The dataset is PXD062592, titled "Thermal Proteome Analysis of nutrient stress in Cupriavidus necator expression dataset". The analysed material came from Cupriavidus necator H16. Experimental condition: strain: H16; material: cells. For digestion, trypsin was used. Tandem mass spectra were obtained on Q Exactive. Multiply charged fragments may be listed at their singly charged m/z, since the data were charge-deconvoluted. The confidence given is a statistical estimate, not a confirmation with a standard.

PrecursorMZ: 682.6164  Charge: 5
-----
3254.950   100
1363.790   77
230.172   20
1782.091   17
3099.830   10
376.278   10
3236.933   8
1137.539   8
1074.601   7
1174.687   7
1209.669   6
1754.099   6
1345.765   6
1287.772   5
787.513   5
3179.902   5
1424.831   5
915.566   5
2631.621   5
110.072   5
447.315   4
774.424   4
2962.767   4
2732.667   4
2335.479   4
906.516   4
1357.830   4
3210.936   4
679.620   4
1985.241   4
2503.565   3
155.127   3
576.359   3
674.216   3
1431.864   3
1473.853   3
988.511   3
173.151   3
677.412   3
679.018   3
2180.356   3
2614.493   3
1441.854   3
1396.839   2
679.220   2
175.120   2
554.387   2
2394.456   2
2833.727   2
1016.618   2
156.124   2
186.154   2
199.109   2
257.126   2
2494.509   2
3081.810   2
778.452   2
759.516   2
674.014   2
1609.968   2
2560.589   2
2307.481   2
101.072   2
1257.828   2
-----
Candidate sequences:
1. (+229.16)-K(+229.16)AEQTGTLHK(+229.16)PVK(+229.16)PAGATTEAK(+229.16): 99%
PTMs: a TMT 6/10/11-plex tag on the N-terminus, a TMT 6/10/11-plex tag on K1, a TMT 6/10/11-plex tag on K10, a TMT 6/10/11-plex tag on K13 and a TMT 6/10/11-plex tag on K22; Elemental formula: C138[13C]20H267N34[15N]5O42; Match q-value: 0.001; Taxon: Cupriavidus necator; Residues the ladder does not order: K1-E3, G6-T7, P11-V12, P14-A15
Ion assignments:
-----
3254.950   100 = ?
1363.790   77 = ?
230.172   20 = intact tag
1782.091   17 = b10
3099.830   10 = ?
376.278   10 = y1
3236.933   8 = ?
1137.539   8 = ?
1074.601   7 = y9
1174.687   7 = b7
1209.669   6 = ?
1754.099   6 = a10
1345.765   6 = ?
1287.772   5 = b8
787.513   5 = b3
3179.902   5 = ?
1424.831   5 = b9
915.566   5 = b4
2631.621   5 = b17
110.072   5 = H immonium
447.315   4 = y2
774.424   4 = ?
2962.767   4 = b20
2732.667   4 = b18
2335.479   4 = b13
906.516   4 = y7
1357.830   4 = b18-H2O 2+
3210.936   4 = ?
679.620   4 = ?
1985.241   4 = y13
2503.565   3 = b15
155.127   3 = ?
576.359   3 = y3
674.216   3 = ?
1431.864   3 = y10
1473.853   3 = ?
988.511   3 = ?
173.151   3 = ?
677.412   3 = y4
679.018   3 = prec-H2O 5+
2180.356   3 = ?
2614.493   3 = ?
1441.854   3 = ?
1396.839   2 = a9
679.220   2 = prec-NH3 5+
175.120   2 = ?
554.387   2 = internal K(+229.16)PV
2394.456   2 = ?
2833.727   2 = b19
1016.618   2 = b5
156.124   2 = ?
186.154   2 = ?
199.109   2 = ?
257.126   2 = ?
2494.509   2 = y18
3081.810   2 = ?
778.452   2 = y5
759.516   2 = a3
674.014   2 = ?
1609.968   2 = y12-H2O
2560.589   2 = b16
2307.481   2 = a13
101.072   2 = Q immonium
1257.828   2 = ?
-----